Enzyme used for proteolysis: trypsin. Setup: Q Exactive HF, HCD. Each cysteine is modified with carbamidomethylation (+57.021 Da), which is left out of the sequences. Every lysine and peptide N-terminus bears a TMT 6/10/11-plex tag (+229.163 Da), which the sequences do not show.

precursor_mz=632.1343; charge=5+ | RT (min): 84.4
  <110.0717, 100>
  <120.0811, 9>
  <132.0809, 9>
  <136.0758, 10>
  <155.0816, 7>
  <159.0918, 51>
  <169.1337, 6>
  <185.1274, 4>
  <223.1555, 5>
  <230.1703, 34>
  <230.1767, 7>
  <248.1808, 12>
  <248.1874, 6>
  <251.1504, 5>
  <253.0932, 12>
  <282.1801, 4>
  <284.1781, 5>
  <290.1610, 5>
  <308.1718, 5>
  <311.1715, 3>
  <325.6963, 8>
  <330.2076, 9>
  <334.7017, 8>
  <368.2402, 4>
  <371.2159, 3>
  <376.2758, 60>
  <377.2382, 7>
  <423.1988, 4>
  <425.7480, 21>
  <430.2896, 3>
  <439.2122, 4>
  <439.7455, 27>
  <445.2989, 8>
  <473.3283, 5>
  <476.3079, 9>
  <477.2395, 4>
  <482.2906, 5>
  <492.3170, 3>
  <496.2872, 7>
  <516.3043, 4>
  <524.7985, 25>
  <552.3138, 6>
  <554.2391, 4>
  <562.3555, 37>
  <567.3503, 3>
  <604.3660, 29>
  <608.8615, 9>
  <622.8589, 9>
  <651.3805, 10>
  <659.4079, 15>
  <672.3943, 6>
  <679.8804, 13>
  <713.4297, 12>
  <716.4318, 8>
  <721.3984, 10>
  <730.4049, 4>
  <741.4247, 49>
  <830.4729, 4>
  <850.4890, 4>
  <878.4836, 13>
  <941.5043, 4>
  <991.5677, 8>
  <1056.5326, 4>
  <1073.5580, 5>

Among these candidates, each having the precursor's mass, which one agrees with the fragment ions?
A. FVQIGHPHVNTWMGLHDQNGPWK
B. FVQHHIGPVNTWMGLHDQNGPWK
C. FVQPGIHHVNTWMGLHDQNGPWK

B
How many b and y ions match? 13 for A, 20 for B and 13 for C.

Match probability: 0.99
Interpreted peaks: y(1) at 376.2758, y(2) at 562.3555, y(3) at 659.4079, y(3)(2+) at 330.2076, y(4) at 716.4318, y(5) at 830.4729, y(7) at 1073.5580, b(1) at 377.2382, b(2) at 476.3079, b(3) at 604.3660, b(4) at 741.4247, b(4)(2+) at 371.2159, b(5) at 878.4836, b(5)(2+) at 439.7455, b(6) at 991.5677, b(6)(2+) at 496.2872, b(7)(2+) at 524.7985, b(9)(2+) at 622.8589, b(10)(2+) at 679.8804, b(11)(2+) at 730.4049, y(6)-NH3 at 941.5043, y(7)-NH3 at 1056.5326, b(11)-H2O(2+) at 721.3984, a(4) at 713.4297, a(5) at 850.4890, int. GP at 155.0816, int. HI-CO at 223.1555, int. HI at 251.1504, int. HD at 253.0932, int. HIG at 308.1718, int. PVN at 311.1715, int. GLHD at 423.1988, int. MGLH at 439.2122, immonium H at 110.0717, immonium F at 120.0811, immonium W at 159.0918, tag ion at 230.1703